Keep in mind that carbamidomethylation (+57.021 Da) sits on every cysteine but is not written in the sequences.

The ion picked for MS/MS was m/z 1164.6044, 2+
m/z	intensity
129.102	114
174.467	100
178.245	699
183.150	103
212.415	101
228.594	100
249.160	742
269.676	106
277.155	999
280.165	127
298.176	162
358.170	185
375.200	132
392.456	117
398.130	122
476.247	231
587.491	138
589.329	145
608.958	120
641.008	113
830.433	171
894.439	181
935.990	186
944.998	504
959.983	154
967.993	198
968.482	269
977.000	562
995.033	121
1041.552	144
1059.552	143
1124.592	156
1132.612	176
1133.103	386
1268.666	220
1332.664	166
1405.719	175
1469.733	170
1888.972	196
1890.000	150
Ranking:
1. YLVPLSSVHTHSIGTM(+15.99)LTNNK, fairly high, 90%
PTMs: oxidation on M16 | Formula: C102H166N28O32S | Calculated mass: 2327.1944 Da | Residues the ladder does not order: Y1-L2, P4-V8, T10-I13, G14-M16, N19-K21
Peak identities:
129.102	114	y1-H2O
174.467	100	unknown
178.245	699	unknown
183.150	103	unknown
212.415	101	unknown
228.594	100	unknown
249.160	742	a2
269.676	106	unknown
277.155	999	b2
280.165	127	internal-PLS-H2O
298.176	162	internal-PLS
358.170	185	y3-NH3
375.200	132	y3
392.456	117	unknown
398.130	122	unknown
476.247	231	y4
587.491	138	unknown
589.329	145	y5
608.958	120	unknown
641.008	113	unknown
830.433	171	unknown
894.439	181	y8
935.990	186	unknown
944.998	504	y18-CH4SO^2+
959.983	154	unknown
967.993	198	y18-H2O^2+
968.482	269	y18-NH3^2+
977.000	562	y18^2+
995.033	121	unknown
1041.552	144	unknown
1059.552	143	unknown
1124.592	156	unknown
1132.612	176	p-CH4SO^2+
1133.103	386	unknown
1268.666	220	y12-CH4SO
1332.664	166	y12
1405.719	175	y13-CH4SO
1469.733	170	y13
1888.972	196	unknown
1890.000	150	unknown

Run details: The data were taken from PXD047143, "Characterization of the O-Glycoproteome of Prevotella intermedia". Organism(s): Prevotella intermedia ATCC 25611 = DSM 20706. The sample: strain: ATCC 25611. enzyme=trypsin. Instrument of acquisition: Orbitrap Fusion Lumos.